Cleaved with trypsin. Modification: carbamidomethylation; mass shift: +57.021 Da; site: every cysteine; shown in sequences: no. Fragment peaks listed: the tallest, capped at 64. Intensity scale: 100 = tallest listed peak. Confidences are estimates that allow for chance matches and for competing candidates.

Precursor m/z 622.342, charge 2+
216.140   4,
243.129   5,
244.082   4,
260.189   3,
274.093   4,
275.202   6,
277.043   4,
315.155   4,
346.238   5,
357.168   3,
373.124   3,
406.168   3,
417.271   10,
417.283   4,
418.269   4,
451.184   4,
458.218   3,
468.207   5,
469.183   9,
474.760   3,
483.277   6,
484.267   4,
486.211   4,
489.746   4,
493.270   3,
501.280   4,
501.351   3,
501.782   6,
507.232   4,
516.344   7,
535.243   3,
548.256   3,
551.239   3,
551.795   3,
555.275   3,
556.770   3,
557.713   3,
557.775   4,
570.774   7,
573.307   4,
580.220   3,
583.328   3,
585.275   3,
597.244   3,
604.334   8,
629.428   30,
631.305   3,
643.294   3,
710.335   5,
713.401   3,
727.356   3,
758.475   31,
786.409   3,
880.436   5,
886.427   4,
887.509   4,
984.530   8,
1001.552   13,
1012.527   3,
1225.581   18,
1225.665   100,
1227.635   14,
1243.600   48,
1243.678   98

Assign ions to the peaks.
* 243.13 = b(2)
* 275.20 = y(2)
* 346.24 = y(3)
* 357.17 = b(3)
* 417.28 = y(4)
* 458.22 = a(4)
* 468.21 = b(4)-H2O
* 469.18 = b(4)-NH3
* 486.21 = b(4)
* 501.28 = y(9)++
* 516.34 = y(5)
* 597.24 = b(5)-H2O
* 629.43 = y(6)
* 710.34 = b(6)-H2O
* 758.48 = y(7)
* 880.44 = b(8)-H2O
* 887.51 = y(8)
* 984.53 = y(9)-NH3
* 1001.55 = y(9)
* 1243.68 = p

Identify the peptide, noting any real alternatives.
ELNEELVAAKK
Confidence in the match: 0.99
Lower-ranked matches: none close

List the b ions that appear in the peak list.
b2, b3 and b4.

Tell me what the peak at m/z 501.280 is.
What appears at m/z 501.280 is y(9)++, namely the last 9 residues (NEELVAAKK), charge 2+.